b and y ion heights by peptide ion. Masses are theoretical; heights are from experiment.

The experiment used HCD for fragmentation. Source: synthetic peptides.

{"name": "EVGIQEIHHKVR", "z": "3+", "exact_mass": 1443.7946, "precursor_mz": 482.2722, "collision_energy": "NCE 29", "mass_to_charge": [175.119,229.118,270.174,274.187,286.140,338.704,395.246,402.282,459.767,523.796,539.341,580.338,608.849,658.383,676.400,789.484,918.527,1046.585], "abundance": [5,6,3,4,1,11,10,7,21,66,16,9,100,4,14,5,4,2], "assignment": ["y1","b2","y4(2+)","y2","b3","y5(2+)","y6(2+)","y3","y7(2+)","y8(2+)","y4","y9(2+)","y10(2+)","y11(2+)","y5","y6","y7","y8"]}

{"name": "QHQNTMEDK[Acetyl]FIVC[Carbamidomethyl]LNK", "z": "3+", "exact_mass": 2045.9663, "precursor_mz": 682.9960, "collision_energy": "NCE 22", "mass_to_charge": [147.113,261.156,317.173,374.240,447.249,492.696,534.270,577.748,589.816,633.339,651.283,654.337,707.825,740.314,746.423,757.359,837.374,869.357,893.491,950.938,984.384,1154.490,1301.558], "abundance": [17,21,5,9,16,6,59,96,7,100,72,18,47,7,91,17,8,16,93,6,29,19,7], "assignment": ["y1","y2","y5(2+)","y3","y7(2+)","b8(2+)","y4","b9(2+)","y9(2+)","y5","b10(2+)","y10(2+)","b11(2+)","b6","y6","b12(2+)","b13(2+)","b7","y7","b15(2+)","b8","b9","b10"]}

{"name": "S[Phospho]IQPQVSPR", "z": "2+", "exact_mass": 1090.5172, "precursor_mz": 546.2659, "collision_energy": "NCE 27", "mass_to_charge": [272.172,281.090,342.195,359.204,406.225,409.148,458.272,586.331,683.383,811.442], "abundance": [3,2,20,13,4,6,4,2,100,6], "assignment": ["y2","b2","y6(2+)","y3","y7(2+)","b3","y4","y5","y6","y7"]}

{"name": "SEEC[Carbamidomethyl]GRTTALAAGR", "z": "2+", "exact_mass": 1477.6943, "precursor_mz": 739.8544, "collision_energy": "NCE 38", "mass_to_charge": [175.119,217.082,232.140,303.178,346.124,374.215,487.299,496.709,558.336,567.296,631.817,659.383,719.278,760.431,921.373,992.410,1105.494,1176.531,1247.568,1304.590], "abundance": [75,91,24,35,33,46,39,17,39,81,81,57,16,100,9,52,37,35,19,17], "assignment": ["y1","b2","y2","y3","b3","y4","y5","b9(2+)","y6","y11(2+)","y12(2+)","y7","b6","y8","b8","b9","b10","b11","b12","b13"]}

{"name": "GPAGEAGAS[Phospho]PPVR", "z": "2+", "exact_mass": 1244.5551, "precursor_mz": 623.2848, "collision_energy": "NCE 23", "mass_to_charge": [155.081,175.119,226.119,283.140,412.183,468.293,483.220,540.241,594.774,611.278,635.291,706.328,763.350,778.277,834.387,1020.451,1091.488], "abundance": [24,22,34,18,48,100,49,10,14,19,34,17,72,15,90,42,27], "assignment": ["b2","y1","b3","b4","b5","y4","b6","b7","y12(2+)","b8","y5","y6","y7","b9","y8","y10","y11"]}

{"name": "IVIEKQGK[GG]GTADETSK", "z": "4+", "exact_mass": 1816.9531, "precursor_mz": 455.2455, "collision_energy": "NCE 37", "mass_to_charge": [147.113,213.160,234.145,335.193,455.232,464.235,525.757,579.262,618.297,650.299,682.344,742.391,746.866,751.347,803.408,808.368,1050.506,1107.528,1235.586], "abundance": [54,77,100,86,3,59,3,67,4,58,27,6,24,24,4,86,15,29,6], "assignment": ["y1","b2","y2","y3","y12(3+)","y4","y9(2+)","y5","y11(2+)","y6","y12(2+)","b13(2+)","y13(2+)","y7","y14(2+)","y8","y9","y10","y11"]}

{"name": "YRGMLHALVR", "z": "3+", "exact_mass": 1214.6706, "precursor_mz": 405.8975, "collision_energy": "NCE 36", "mass_to_charge": [175.119,274.187,298.187,320.172,377.193,379.692,387.271,415.211,458.309,508.234,595.367,621.318], "abundance": [49,12,15,7,15,10,36,7,100,40,16,63], "assignment": ["y1","y2","y5(2+)","b2","b3","b6(2+)","y3","b7(2+)","y4","b4","y5","b5"]}

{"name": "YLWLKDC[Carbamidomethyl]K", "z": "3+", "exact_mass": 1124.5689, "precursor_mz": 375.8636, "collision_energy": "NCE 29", "mass_to_charge": [147.113,275.636,277.155,307.143,332.178,422.170,425.218,481.760,550.265,663.349,849.429], "abundance": [13,3,6,100,10,54,30,15,57,91,20], "assignment": ["y1","y4(2+)","b2","y2","y5(2+)","y3","y6(2+)","y7(2+)","y4","y5","y6"]}

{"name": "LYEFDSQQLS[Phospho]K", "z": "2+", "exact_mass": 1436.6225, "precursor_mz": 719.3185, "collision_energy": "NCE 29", "mass_to_charge": [147.113,277.155,314.111,406.197,427.195,553.266,555.254,581.245,668.293,770.344,885.371,1011.442,1032.440,1161.482,1324.546], "abundance": [6,100,14,39,4,3,3,3,5,30,34,2,55,44,11], "assignment": ["y1","b2","y2","b3","y3","b4","y4","y9(2+)","b5","y6","y7","b8","y8","y9","y10"]}

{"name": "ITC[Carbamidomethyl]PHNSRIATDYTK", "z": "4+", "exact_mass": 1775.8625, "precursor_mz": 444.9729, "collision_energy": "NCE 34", "mass_to_charge": [147.113,215.139,248.160,411.224,435.890,468.241,521.584,527.780,555.267,584.801,627.298,653.331,683.830,698.336,701.857,811.420,1054.553,1168.596], "abundance": [51,24,22,25,18,23,8,4,4,16,12,33,3,3,100,3,2,7], "assignment": ["y1","b2","y2","y3","y11(3+)","y12(3+)","y13(3+)","y9(2+)","y14(3+)","y10(2+)","y5","y11(2+)","b12(2+)","y6","y12(2+)","y7","y9","y10"]}

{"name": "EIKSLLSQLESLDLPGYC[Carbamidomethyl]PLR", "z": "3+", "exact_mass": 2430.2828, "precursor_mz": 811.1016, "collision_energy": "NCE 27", "mass_to_charge": [175.119,243.134,385.256,431.716,450.263,488.258,506.806,545.286,571.327,614.843,684.429,708.350,728.898,765.371,771.461,862.424,899.520,975.508,1012.604,1090.535,1141.646,1203.619,1228.678,1290.651,1419.694,1456.789,1569.873], "abundance": [2,4,6,46,2,5,2,7,2,2,6,3,7,10,2,100,8,11,4,19,3,3,2,5,2,6,3], "assignment": ["y1","b2","y3","y7(2+)","b8(2+)","y8(2+)","b9(2+)","y4","b10(2+)","b11(2+)","b6","y5","b13(2+)","y6","b7","y7","b8","y8","b9","y9","b10","y10","b11","y11","y12","b13","b14"]}